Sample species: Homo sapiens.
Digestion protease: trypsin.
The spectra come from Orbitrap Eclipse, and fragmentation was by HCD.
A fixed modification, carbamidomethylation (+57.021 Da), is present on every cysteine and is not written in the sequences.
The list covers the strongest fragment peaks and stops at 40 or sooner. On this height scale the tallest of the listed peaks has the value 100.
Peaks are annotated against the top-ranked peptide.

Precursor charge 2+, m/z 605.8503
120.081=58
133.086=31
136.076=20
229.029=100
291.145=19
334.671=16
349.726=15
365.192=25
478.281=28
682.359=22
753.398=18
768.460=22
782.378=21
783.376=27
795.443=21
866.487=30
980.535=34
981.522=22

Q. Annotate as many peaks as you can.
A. b_3 +NIH = 365.192, b_4 +I = 478.281, b_6 +FG = 682.359, b_7 +L = 795.443, b_8 +A = 866.487, b_9 +N = 980.535, immonium F = 120.081

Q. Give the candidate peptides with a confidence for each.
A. NIHIFGLANVL, near certain, 99%

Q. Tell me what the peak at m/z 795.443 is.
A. The signal at m/z 795.443 corresponds to b_7, namely the first 7 residues (NIHIFGL), charge 1+.

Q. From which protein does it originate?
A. Deubiquitinating protein VCPIP1 (VCPIP1, Q96JH7), residues 289 to 299.

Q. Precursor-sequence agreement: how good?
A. Referenced to the computed m/z of 605.8508, the error is -0.8 ppm.